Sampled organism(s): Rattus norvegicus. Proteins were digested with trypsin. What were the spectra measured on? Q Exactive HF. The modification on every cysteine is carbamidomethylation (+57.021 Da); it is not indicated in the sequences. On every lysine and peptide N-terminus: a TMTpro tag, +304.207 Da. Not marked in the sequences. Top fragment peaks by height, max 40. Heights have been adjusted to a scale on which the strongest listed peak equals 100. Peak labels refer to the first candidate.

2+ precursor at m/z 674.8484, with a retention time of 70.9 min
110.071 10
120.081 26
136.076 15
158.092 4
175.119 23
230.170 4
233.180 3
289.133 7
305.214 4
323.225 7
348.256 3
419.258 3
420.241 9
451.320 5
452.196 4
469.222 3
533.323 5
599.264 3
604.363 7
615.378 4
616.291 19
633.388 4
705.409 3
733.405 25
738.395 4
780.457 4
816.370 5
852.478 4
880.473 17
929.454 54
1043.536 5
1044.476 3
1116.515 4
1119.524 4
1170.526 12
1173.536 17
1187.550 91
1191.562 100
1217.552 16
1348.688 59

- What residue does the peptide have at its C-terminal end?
  Arginine, i.e. R.

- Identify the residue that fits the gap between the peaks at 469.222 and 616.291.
  The spacing comes out at 147.069. That corresponds to phenylalanine (F), residue mass 147.068.

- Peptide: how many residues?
  The peptide has 8 residues.

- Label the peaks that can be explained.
  175.119 -> y1+ +R; 469.222 -> y3+ +YM; 616.291 -> y4+ +F; 816.370 -> y6+ +AE; 929.454 -> y7+ +L; 420.241 -> b1+ +D; 533.323 -> b2+ +L; 604.363 -> b3+ +A; 733.405 -> b4+ +E; 880.473 -> b5+ +F; 1043.536 -> b6+ +Y; 158.092 -> y1-NH3+; 289.133 -> y2-NH3+; 452.196 -> y3-NH3+; 599.264 -> y4-NH3+; 705.409 -> a4+; 852.478 -> a5+; 1348.688 -> parent+; 120.081 -> immonium F; 136.076 -> immonium Y; 305.214 -> cleaved tag

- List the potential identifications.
  DLAEFYMR
Confidence: 0.99